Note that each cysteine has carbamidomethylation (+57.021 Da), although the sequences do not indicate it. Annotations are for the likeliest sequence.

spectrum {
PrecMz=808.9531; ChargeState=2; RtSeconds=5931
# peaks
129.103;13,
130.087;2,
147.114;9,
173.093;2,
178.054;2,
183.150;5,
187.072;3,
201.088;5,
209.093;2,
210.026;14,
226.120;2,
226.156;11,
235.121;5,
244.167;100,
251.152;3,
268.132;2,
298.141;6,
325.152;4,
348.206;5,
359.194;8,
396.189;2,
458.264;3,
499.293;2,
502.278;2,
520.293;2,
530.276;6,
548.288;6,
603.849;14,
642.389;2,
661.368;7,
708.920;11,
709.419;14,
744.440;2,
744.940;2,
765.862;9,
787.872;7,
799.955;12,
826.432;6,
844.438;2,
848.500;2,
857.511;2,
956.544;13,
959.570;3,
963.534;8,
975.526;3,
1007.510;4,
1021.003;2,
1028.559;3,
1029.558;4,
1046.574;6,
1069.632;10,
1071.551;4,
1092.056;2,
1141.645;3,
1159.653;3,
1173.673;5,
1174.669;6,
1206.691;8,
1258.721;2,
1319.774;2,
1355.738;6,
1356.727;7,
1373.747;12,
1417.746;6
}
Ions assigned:
147.114 y1
244.167 y2
359.194 y3
458.264 y4
642.389 y6
956.544 y9
1069.632 y10
1206.691 y11
603.849 y11 2+
1319.774 y12
708.920 y13 2+
744.440 y14 2+
201.088 b2
298.141 b3
548.288 b5
661.368 b6
975.526 b9
1046.574 b10
1159.653 b11
1258.721 b12
1373.747 b13
129.103 y1-H2O
130.087 y1-NH3
226.156 y2-H2O
530.276 b5-H2O
844.438 b8-H2O
1028.559 b10-H2O
1141.645 b11-H2O
1355.738 b13-H2O
1356.727 b13-NH3
173.093 a2
520.293 a5
799.955 p-H2O 2+
251.152 int. IH
348.206 int. PIH
709.419 y13 2+ M+1
744.940 y14 2+ M+1
1029.558 b10-H2O M+1
Ranking:
1. EAPIHLSNLALVDPK: 99%
Elemental formula: C73H121N19O22; Precursor error: -1.1 ppm; Share of listed intensity explained: 75%

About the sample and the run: Digestion enzyme: trypsin. The data come from Q Exactive.